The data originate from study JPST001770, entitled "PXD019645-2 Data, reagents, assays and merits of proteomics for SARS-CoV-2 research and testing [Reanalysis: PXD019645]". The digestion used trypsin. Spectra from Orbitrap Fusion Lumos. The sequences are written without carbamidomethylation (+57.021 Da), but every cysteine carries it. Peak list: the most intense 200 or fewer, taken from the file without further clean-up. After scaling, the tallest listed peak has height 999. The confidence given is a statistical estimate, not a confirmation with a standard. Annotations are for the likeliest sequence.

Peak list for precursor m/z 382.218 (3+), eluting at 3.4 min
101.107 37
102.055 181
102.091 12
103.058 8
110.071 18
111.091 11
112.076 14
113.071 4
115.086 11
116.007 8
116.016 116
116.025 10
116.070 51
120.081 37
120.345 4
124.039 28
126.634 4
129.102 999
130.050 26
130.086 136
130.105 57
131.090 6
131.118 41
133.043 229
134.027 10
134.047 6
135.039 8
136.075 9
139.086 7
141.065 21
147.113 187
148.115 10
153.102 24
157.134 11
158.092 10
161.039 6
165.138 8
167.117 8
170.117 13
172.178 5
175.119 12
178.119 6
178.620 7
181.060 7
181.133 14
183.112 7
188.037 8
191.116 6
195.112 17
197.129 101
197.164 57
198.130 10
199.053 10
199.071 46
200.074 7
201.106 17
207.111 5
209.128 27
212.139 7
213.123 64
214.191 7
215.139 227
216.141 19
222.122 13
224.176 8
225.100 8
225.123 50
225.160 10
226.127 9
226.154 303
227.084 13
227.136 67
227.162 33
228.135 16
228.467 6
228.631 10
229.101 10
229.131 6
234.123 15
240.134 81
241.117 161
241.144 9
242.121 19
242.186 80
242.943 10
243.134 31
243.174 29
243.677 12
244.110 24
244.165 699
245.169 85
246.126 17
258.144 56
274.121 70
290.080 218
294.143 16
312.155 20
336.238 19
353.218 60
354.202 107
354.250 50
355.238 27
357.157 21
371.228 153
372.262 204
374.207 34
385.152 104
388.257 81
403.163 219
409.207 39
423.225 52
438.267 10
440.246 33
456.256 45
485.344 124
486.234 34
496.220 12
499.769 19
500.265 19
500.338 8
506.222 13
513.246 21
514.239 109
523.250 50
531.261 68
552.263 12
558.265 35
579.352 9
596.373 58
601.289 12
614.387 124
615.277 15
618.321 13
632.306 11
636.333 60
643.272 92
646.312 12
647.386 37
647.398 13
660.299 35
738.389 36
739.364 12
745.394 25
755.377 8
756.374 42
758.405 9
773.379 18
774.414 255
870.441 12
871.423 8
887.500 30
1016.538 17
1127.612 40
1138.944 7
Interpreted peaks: 129.102 y1-H2O | 244.165 y2 | 226.154 y2-H2O | 774.414 y6 | 133.043 imm. C(cam) | 215.139 int(EL-CO) | 403.163 int(ELC) | 290.080 int(CE) | 372.262 y3 | 147.113 y1 | 102.055 imm. E | 241.117 b2-NH3 | 371.228 b3 | 130.086 y1-NH3 | 614.387 y5 | 485.344 y4 | 354.202 b3-NH3 | 385.152 int(ELC-H2O) | 643.272 b5-NH3 | 245.169 y2 M+1 | 240.134 b2-H2O | 242.186 int(LK) | 274.121 int(LC) | 531.261 b4 | 227.136 y2-NH3 | 353.218 b3-H2O | 596.373 y5-H2O | 130.105 y1-H2O M+1 | 258.144 b2 | 354.250 y3-H2O | 225.123 int(EL-H2O) | 101.107 a1 | 660.299 b5 | 243.134 int(EL) | 887.500 y7 | 243.174 y4^2 | 745.394 a6 | 513.246 b4-H2O | 500.265 y8-NH3^2 | 242.121 b2-NH3 M+1 | 499.769 b8^2 | 216.141 int(EL-CO) M+1 | 773.379 b6 | 246.126 int(LC-CO) | 1016.538 y8 | 243.677 y4^2 M+1 | 632.306 a5 | 148.115 y1 M+1 | 226.127 int(EL-H2O) M+1 | 103.058 imm. E M+1 | 755.377 b6-H2O | 214.191 int(LK-CO) | 178.119 y3-NH3^2 | 134.047 imm. C(cam) M+1 | 131.090 y1-NH3 M+1
Candidate: KELCELKPK
Chance of being right: 99%
Runners-up: none close
Modifications: only the fixed ones
Formula: C50H89N13O15S
Explained intensity: 73%
Bonds covered: 8 of 8
Precursor neutral mass: 1143.632 Da